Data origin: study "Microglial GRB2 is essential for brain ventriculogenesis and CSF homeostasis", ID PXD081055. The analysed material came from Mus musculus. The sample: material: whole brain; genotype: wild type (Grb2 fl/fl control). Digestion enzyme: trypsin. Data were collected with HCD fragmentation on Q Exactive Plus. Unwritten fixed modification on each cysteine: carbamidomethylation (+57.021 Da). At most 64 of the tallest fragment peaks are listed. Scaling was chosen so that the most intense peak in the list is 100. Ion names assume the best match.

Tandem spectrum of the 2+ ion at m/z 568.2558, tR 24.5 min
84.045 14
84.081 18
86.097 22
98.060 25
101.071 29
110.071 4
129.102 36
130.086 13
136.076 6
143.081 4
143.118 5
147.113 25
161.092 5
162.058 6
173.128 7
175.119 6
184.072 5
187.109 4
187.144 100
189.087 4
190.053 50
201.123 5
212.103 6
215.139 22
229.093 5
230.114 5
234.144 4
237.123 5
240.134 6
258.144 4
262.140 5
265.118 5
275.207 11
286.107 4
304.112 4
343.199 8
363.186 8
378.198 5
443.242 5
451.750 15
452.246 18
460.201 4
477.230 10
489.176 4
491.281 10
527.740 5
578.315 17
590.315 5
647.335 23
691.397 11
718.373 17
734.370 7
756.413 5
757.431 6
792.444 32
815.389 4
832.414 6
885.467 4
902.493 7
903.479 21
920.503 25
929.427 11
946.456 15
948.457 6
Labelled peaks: 84.045 (imm. E-H2O), 84.081 (imm. K-NH3), 86.097 (imm. L/I), 129.102 (y1-H2O), 130.086 (y1-NH3), 147.113 (y1), 162.058 (a1), 190.053 (b1), 258.144 (y2-H2O), 363.186 (y3), 460.201 (y4-NH3), 477.230 (y4), 489.176 (b4), 590.315 (y5), 647.335 (y6), 718.373 (y7), 815.389 (y8-NH3), 832.414 (y8), 929.427 (y9-NH3), 946.456 (y9)
Potential peptides: {"[Acetyl]-M[Oxidation]NNAGLNSEK": "almost certain, 99%"}
Modified residues: acetylation on the N-terminus and oxidation on M1
Elemental formula: C44H74N14O19S
Monoisotopic mass: 1134.4975 Da
Mass error: -0.4 ppm
Explained intensity: 37%
Cleavages seen: 8 of 9
Organism: Mus musculus
Likely co-fragmented peptide: TLQTLSSEKK (2+, m/z 567.82): 215.139 (b2), 275.207 (y2), 343.199 (b3), 491.281 (y4), 578.315 (y5), 691.397 (y6), 792.444 (y7), 920.503 (y8)